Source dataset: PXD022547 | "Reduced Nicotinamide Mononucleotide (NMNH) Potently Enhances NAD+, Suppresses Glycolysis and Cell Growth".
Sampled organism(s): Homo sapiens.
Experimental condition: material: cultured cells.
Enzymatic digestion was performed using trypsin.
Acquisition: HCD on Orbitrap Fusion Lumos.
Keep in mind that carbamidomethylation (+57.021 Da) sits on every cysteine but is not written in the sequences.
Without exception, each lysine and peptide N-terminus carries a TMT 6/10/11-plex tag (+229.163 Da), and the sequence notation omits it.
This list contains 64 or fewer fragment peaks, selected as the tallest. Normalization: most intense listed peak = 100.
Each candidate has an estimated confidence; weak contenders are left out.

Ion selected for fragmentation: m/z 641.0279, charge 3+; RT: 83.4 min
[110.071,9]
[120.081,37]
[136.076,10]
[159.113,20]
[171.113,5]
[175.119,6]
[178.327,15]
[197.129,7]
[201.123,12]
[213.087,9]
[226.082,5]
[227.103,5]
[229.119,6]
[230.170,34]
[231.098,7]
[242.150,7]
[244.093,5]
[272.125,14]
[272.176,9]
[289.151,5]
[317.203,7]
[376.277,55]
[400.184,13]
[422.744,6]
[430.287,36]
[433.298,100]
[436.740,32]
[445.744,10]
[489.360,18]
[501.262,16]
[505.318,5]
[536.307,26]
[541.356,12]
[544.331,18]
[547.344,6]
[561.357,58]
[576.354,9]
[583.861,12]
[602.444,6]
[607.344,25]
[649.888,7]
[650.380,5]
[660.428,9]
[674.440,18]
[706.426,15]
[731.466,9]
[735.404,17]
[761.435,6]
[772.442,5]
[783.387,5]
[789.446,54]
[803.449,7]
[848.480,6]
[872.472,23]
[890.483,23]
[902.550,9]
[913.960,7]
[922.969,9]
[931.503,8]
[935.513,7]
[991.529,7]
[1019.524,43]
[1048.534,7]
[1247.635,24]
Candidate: SLPDFTELDLQGK - 0.99
Molecular formula: C81[13C]8H143N17[15N]2O27; Calculated mass: 1920.0610 Da; Bonds covered: 8 of 12; Species: Homo sapiens; Stretches of unproven order: P3-T6, L8-D9
Peak labels: {"y1": 376.28, "y2": 433.30, "y3": 561.36, "y4": 674.44, "y6": 902.55, "b1": 317.20, "b2": 430.29, "b6": 890.48, "b7": 1019.52, "b9": 1247.64, "y3-NH3": 544.33, "y5-NH3": 772.44, "b6-H2O": 872.47, "a7": 991.53, "int LD-CO": 201.12, "int PD": 213.09, "int LD": 229.12, "int TE": 231.10, "int LQ": 242.15, "immonium F": 120.08, "cleaved tag": 230.17}